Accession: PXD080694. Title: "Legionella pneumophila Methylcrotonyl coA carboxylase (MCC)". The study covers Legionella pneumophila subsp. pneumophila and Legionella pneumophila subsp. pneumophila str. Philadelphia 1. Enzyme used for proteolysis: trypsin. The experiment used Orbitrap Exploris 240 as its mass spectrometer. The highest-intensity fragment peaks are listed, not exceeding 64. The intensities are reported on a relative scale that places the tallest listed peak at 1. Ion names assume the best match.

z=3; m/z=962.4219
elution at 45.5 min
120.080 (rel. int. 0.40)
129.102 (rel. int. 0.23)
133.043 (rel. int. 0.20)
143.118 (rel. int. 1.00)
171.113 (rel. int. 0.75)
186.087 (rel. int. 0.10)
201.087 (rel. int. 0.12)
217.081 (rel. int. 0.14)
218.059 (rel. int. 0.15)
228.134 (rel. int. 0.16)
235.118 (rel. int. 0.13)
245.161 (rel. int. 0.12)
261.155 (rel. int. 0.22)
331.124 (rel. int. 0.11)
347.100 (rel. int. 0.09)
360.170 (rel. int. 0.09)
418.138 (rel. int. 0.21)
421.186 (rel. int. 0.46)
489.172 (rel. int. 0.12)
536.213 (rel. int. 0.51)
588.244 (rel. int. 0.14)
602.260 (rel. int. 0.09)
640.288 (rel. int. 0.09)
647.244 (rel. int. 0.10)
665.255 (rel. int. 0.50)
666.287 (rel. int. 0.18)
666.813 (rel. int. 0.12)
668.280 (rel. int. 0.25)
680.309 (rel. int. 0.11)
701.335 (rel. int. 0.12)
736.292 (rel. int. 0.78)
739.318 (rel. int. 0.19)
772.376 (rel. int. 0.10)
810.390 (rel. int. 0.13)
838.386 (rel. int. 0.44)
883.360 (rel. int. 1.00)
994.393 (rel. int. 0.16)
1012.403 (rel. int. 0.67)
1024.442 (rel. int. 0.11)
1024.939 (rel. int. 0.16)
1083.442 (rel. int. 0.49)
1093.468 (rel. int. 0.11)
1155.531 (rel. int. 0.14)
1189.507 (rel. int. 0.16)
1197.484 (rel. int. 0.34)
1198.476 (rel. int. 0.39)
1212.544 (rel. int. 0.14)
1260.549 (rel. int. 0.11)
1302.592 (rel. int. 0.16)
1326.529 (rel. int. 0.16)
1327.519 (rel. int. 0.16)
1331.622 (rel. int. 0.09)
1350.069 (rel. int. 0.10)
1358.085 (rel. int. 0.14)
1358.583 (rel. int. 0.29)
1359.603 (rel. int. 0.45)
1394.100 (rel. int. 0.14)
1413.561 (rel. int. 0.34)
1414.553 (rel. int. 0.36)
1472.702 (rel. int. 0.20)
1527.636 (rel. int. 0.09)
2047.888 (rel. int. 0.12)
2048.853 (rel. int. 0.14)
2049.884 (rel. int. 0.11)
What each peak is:
120.080: imm(F)
129.102: y1-H2O
133.043: imm(C(cam))
143.118: a2
171.113: b2
186.087: internal NA
201.087: internal EA
217.081: internal SE
218.059: internal GC[+57.0215]
228.134: b3
235.118: internal HP
261.155: y2
331.124: internal SEN
347.100: internal GC[+57.0215]E
418.138: internal AGC[+57.0215]E
421.186: y3
536.213: y4
588.244: b6
647.244: y5-H2O
665.255: y5
680.309: b13++
736.292: y6
810.390: a8
838.386: b8
883.360: y7
994.393: y8-H2O
1012.403: y8
1024.442: y18++
1024.939: y18++ iso1
1083.442: y9
1155.531: b11
1197.484: y10
1212.544: b12
1326.529: y11
1331.622: a13
1358.085: y24++
1358.583: y24++ iso1
1359.603: b13
1413.561: y12
1414.553: y12 iso1
1472.702: b14
Match: VAGC[+57.0215]EAIHPGYGFLSENAEFAEDC[+57.0215]NK
Probability correct: 99%
Elemental formula: C124H181N33O43S2
Precursor mass error: +0.2 ppm
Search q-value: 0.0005
Source protein: Biotin carboxylase (lpg2664, Q5ZS55)
Location: 71-96
Taxon: Legionella pneumophila